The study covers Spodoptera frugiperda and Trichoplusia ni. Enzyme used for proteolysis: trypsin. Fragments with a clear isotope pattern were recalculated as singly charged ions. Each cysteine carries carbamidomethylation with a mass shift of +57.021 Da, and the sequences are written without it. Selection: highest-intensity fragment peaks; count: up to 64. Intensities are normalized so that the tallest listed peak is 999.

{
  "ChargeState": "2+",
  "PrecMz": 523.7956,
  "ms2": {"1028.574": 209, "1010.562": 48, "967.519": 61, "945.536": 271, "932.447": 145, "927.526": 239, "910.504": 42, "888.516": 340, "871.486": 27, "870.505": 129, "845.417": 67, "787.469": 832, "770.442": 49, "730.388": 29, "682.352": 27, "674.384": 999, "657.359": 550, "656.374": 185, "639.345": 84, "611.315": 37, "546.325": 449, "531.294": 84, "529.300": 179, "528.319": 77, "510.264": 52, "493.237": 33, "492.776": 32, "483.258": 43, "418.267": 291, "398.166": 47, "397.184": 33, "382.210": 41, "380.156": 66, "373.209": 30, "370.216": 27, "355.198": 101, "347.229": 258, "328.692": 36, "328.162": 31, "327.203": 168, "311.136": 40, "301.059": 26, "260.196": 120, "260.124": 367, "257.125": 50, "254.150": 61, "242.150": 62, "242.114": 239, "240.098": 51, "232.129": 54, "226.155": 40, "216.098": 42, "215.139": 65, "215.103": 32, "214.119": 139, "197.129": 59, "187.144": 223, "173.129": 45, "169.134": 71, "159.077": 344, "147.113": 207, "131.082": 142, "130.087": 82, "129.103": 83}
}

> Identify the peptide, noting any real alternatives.
TGTLQQASLK [0.99]

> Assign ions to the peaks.
129.103 → y1-H2O
130.087 → y1-NH3
131.082 → a2
147.113 → y1
159.077 → b2
187.144 → TL-CO internal
197.129 → TL-H2O internal
215.139 → TL internal
232.129 → a3
242.114 → b3-H2O
242.150 → LQ internal
257.125 → QQ internal
260.124 → b3
260.196 → y2
328.162 → QQA internal
328.692 → y6-H2O 2+
347.229 → y3
355.198 → b4-H2O
373.209 → b4
418.267 → y4
483.258 → b5-H2O
528.319 → y5-H2O
529.300 → y5-NH3
546.325 → y5
611.315 → b6-H2O
656.374 → y6-H2O
657.359 → y6-NH3
674.384 → y6
682.352 → b7-H2O
770.442 → y7-NH3
787.469 → y7
870.505 → y8-H2O
871.486 → y8-NH3
888.516 → y8
927.526 → y9-H2O
945.536 → y9

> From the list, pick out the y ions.
y1, y2, y3, y4, y5, y6, y7, y8 and y9.

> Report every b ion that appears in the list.
b2, b3 and b4.

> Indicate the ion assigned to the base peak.
What appears at m/z 674.384 is y6, namely the last 6 residues (QQASLK), charge 1+.

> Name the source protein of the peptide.
Heat shock 70 kDa protein cognate 5 (LOC113505692, A0A7E5WTY1, Trichoplusia ni), residues 644 to 653.